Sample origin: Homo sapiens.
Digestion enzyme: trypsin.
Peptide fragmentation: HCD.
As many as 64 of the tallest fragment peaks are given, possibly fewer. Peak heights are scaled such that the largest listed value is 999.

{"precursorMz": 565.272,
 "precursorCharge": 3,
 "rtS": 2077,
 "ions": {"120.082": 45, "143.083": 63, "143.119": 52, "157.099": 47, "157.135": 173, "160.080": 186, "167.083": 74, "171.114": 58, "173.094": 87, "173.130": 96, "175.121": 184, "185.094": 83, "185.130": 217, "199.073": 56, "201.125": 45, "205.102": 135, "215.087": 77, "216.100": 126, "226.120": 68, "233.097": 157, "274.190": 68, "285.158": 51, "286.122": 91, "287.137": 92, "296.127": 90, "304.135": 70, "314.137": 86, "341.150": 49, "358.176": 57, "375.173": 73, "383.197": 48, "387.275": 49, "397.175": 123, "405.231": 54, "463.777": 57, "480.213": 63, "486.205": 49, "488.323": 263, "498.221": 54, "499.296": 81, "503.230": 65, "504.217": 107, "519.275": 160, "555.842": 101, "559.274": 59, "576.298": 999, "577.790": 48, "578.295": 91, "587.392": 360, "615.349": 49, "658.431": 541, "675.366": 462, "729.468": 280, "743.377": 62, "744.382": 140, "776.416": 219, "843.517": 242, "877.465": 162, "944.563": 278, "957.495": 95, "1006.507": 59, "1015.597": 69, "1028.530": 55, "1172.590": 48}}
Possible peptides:
* MTAAQ(+0.98)PSETTVGNMVR	high
PTMs: deamidation on Q5
Formula: C68H116N20O26S2
Calculated monoisotopic mass: 1692.7811 Da
Share of listed intensity explained: 41%
Protein: Translation initiation factor eIF2B subunit beta (EIF2B2, P49770)
Location: 68-83
Residues the ladder does not order: M1-T2, P6-S7
Annotated peaks: 576.30 [y5] | 675.37 [y6] | 776.42 [y7] | 175.12 [y1] | 877.47 [y8] | 519.28 [y4] | 233.10 [b2] | 205.10 [a2] | 504.22 [b5] | 286.12 [b3-H2O] | 296.13 [internal Q(+0.98)PS-H2O] | 314.14 [internal Q(+0.98)PS] | 215.09 [b2-H2O] | 375.17 [b4] | 304.14 [b3] | 274.19 [y2] | 1006.51 [y9] | 559.27 [prec-H2O+++] | 405.23 [y3] | 486.21 [b5-H2O] | 1172.59 [y11-H2O]